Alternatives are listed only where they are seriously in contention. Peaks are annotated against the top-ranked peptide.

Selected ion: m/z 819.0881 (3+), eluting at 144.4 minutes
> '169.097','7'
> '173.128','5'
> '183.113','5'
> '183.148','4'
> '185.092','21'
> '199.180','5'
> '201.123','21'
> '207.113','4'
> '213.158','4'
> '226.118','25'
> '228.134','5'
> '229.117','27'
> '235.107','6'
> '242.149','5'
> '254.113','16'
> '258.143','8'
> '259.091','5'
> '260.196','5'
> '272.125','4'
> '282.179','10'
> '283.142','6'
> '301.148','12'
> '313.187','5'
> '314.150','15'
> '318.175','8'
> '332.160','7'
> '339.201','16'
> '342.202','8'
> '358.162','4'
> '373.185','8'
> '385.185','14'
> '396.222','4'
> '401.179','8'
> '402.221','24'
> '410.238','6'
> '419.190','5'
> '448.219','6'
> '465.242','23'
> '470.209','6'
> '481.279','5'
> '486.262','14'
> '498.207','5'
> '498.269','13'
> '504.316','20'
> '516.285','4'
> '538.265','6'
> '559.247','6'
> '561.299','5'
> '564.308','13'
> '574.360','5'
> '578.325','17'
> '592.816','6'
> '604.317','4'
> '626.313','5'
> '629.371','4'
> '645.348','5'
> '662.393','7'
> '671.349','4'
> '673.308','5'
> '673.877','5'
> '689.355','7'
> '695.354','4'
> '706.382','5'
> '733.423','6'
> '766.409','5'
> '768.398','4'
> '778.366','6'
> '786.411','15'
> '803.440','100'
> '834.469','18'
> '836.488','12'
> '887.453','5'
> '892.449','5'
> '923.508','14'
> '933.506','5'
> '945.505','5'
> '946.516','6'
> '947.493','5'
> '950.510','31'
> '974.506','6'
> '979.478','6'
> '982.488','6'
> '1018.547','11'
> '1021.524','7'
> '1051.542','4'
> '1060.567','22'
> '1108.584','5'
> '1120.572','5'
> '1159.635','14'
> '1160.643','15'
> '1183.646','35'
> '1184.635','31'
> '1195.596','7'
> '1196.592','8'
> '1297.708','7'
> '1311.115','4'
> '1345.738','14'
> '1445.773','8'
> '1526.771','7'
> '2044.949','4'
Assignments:
318.175 y3 +NGK
465.242 y4 +F
578.325 y5 +I
706.382 y6 +Q
803.440 y7 +P
402.221 y7++
950.510 y8 +F
1108.584 y10 +SA
1195.596 y11 +S
1526.771 y14 +PSF
201.123 b2 +IS
516.285 b5 +FPA
629.371 b6 +I
301.148 y3-NH3
448.219 y4-NH3
561.299 y5-NH3
689.355 y6-NH3
786.411 y7-NH3
183.113 b2-H2O
498.269 b5-H2O
173.128 a2
282.179 int PAI
313.187 int AIQ
314.150 int SFP-H2O
332.160 int SFP
339.201 int PQI
373.185 int FPQ
410.238 int PAIQ
419.190 int PSFS
481.279 int PAIQA
1196.592 y11 isotope
ID: ISFPAIQATPSFSSAFPQIFNGK (probable, 90%)
Formula: C116H171N27O32
Error: -6.5 ppm
Explained intensity: 40%
Bond coverage: 12 of 22
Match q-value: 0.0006

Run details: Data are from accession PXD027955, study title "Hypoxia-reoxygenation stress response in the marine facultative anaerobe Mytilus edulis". The sample comes from Mytilus edulis. The sample: material: digestive gland mitochondria; extract: phosphoprotein enrichment; treatment: hypoxia-reoxygenation (10 min anoxia, 15 min reoxygenation). Proteolytic enzyme: trypsin. The measurements were made on Q Exactive.